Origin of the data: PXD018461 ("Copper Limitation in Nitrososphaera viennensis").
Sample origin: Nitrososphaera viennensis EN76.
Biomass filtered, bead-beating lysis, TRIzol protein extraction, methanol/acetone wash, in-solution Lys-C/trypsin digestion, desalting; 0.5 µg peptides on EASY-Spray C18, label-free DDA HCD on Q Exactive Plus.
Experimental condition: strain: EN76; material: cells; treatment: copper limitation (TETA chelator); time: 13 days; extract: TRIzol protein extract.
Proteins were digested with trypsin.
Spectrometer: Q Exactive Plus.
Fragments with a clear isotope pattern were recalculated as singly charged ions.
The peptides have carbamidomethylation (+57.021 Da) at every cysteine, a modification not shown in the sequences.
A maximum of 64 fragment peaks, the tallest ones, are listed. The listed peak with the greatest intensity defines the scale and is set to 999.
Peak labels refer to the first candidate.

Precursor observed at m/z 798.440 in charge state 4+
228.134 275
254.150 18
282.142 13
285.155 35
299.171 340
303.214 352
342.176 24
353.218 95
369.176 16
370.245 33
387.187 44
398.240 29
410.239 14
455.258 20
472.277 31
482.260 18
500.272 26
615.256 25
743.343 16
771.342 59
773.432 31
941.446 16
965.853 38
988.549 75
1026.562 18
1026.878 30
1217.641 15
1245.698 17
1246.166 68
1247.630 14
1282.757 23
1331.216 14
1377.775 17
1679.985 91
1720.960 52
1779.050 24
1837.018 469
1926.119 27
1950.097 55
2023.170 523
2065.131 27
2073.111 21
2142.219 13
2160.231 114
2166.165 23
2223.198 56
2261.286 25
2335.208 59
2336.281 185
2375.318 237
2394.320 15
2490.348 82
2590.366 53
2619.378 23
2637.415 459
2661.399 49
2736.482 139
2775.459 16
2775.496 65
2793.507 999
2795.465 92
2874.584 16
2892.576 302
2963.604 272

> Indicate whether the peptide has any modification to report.
No, there is none to report.

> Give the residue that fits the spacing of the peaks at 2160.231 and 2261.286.
Difference 101.055, in line with threonine (T) (residue mass 101.048).

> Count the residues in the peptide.
The peptide has 30 residues.

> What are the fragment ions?
303.214 y2; 1679.985 y15; 1779.050 y16; 1926.119 y17; 2023.170 y18; 2160.231 y19; 2261.286 y20; 773.432 y21^3; 2375.318 y22; 2490.348 y23; 2637.415 y24; 2736.482 y25; 2793.507 y26; 2892.576 y27; 2963.604 y28; 988.549 y28^3; 1026.562 y29^3; 228.134 b2; 299.171 b3; 398.240 b4; 455.258 b5; 2142.219 y19-H2O; 2775.496 y26-H2O; 2874.584 y27-H2O; 282.142 b3-NH3; 370.245 a4; 254.150 int(VGP); 285.155 int(NAV); 342.176 int(NAVG); 353.218 int(VGPV)

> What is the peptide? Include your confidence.
INAVGVFDGGTHPFVGPVTTRVEVPLIDKR
Match confidence: very high, 99%

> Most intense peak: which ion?
The ion y26 gives the peak at m/z 2793.507; it corresponds to the last 26 residues (GVFDGGTHPFVGPVTTRVEVPLIDKR), charge 1+.